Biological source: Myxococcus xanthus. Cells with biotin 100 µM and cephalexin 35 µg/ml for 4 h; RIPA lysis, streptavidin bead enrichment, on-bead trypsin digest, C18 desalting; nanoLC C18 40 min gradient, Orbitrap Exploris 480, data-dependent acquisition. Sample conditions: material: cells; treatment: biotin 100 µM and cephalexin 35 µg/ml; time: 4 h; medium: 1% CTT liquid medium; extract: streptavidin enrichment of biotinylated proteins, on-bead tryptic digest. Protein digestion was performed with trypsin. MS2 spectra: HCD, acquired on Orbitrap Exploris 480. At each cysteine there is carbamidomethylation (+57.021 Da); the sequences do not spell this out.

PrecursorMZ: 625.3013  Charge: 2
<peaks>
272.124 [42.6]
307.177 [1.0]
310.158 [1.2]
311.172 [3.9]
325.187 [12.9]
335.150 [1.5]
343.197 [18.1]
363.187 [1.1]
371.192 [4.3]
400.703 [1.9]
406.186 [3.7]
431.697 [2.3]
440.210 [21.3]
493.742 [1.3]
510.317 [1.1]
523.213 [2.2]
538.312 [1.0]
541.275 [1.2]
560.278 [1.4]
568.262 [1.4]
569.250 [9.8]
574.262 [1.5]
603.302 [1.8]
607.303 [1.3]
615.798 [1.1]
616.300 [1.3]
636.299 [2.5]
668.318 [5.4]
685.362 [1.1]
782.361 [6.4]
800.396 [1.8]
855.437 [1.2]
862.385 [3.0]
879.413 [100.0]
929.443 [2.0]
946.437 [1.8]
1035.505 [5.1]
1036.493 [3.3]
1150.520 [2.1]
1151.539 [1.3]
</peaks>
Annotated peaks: 335.150 y2 +CR | 406.186 y3 +A | 569.250 y4 +Y | 668.318 y5 +V | 782.361 y6 +N | 879.413 y7 +P | 440.210 y7^2 | 1035.505 y9 +GV | 1150.520 y10 +D | 272.124 b3 +VDG | 371.192 b4 +V | 862.385 y7-17 | 431.697 y7-17^2 | 343.197 a4 | 616.300 p-18^2 | 311.172 int VPN
Possible peptides:
#1 VDGVPNVYACR (prob. 99%)
Modifications: only the fixed ones; Monoisotopic mass: 1248.5921 Da; Explained intensity: 83%; Cleavages seen: 9 of 10; Measured neutral mass: 1248.588 Da
Probably mixed in: RKVEDGDEYFICSEK, charge 3, m/z 625.62; its peaks: 363.187 y3 | 636.299 y5 | 685.362 b6 | 946.437 y7